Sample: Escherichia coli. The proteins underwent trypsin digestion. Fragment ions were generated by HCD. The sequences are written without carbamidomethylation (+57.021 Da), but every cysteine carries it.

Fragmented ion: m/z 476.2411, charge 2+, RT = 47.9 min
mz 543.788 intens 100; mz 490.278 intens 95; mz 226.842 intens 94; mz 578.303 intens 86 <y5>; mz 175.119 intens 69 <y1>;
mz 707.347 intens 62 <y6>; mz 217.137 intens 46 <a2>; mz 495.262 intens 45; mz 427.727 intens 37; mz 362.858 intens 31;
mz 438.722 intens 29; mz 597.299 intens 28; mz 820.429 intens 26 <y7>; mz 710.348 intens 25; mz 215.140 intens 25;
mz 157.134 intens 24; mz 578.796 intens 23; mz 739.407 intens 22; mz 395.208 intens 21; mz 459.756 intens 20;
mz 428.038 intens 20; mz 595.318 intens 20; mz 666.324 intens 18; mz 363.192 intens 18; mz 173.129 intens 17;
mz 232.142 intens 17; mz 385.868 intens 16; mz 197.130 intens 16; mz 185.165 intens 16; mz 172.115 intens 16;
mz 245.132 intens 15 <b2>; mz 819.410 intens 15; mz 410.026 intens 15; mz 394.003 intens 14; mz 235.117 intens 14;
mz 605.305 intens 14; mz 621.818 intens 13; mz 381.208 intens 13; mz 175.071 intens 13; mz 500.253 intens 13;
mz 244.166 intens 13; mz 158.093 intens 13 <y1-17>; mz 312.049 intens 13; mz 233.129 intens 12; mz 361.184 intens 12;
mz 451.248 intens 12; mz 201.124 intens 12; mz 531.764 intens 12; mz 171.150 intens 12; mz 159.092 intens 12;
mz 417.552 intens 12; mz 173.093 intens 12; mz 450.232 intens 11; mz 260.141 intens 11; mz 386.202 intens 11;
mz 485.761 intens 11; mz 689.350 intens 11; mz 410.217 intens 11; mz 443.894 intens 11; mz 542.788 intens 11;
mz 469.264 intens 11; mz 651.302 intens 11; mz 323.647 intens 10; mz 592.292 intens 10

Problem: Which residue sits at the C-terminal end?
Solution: R, that is, arginine.

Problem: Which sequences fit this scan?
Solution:
#1 MLEAQGFR [confident, 98%]

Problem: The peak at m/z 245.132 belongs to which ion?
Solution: m/z 245.132: b2, the first 2 residues (ML), charge 1+.

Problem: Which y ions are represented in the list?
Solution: y1, y5, y6 and y7.

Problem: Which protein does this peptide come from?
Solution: UPF0313 protein YgiQ (ygiQ, Q8XBS7), residues 69 to 76.

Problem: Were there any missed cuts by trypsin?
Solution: Missed cleavages: none.